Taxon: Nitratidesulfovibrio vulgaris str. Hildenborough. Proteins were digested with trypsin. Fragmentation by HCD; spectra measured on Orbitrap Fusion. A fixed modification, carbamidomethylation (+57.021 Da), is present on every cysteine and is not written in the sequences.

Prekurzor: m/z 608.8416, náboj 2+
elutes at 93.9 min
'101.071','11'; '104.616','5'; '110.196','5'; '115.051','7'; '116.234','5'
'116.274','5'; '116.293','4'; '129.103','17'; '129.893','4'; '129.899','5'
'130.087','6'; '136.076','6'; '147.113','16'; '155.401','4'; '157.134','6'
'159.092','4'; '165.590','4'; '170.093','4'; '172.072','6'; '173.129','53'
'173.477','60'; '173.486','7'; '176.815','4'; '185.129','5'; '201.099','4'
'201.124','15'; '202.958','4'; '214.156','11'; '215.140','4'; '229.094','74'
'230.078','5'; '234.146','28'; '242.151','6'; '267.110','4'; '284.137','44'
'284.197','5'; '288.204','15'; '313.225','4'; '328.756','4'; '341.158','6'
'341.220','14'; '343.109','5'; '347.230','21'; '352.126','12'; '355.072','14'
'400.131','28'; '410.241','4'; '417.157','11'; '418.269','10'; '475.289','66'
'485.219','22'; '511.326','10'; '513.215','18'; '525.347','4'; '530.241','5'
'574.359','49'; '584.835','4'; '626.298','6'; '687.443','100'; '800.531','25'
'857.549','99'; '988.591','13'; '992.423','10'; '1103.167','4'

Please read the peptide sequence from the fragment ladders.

Precursor (2+) at m/z 608.8416: neutral mass 1215.669 Da.

y ions read from the C-terminal end; the starting point is water plus a proton (19.018):
y1 147.113: +128.095 = K
y2 234.146: +87.033 = S
y3 347.230: +113.084 = L/I
y4 418.269: +71.039 = A
y5 475.289: +57.020 = G
y6 574.359: +99.070 = V
y7 687.443: +113.084 = L/I
y8 800.531: +113.088 = L/I
y9 857.549: +57.018 = G
y10 988.591: +131.042 = M
Final y -> MH+: 228.08 = possibly M + P, or N + N

From a start of one proton (1.007), the b ions read from the N-terminal end:
b? 115.051: +114.044 = perhaps N, or G + G
b? 229.094: +114.043 = N
b? 417.157: +188.063 = possibly G + M, or S + T
b? 530.241: +113.084 = L/I

These singly charged ions give only part of the sequence: <114.044>NMGLLVGALSK. Any L could be I.

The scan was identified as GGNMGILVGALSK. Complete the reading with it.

114.044 = GG (calculated 114.043)
Total: 1215.665 Da calculated, 1215.669 Da from the precursor.

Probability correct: 0.99
Peak identities:
115.05,b2
129.10,y1-H2O
130.09,y1-NH3
147.11,y1
157.13,int. AL-CO
172.07,int. GN
173.13,int. LS-CO
185.13,int. AL
201.10,a3
201.12,int. LS
229.09,b3
234.15,y2
242.15,int. GAL
284.20,int. GIL
341.22,int. LVGA
343.11,b4-NH3
347.23,y3
400.13,b5-NH3
417.16,b5
418.27,y4
475.29,y5
513.22,b6-NH3
530.24,b6
574.36,y6
626.30,b7-NH3
687.44,y7
800.53,y8
857.55,y9
988.59,y10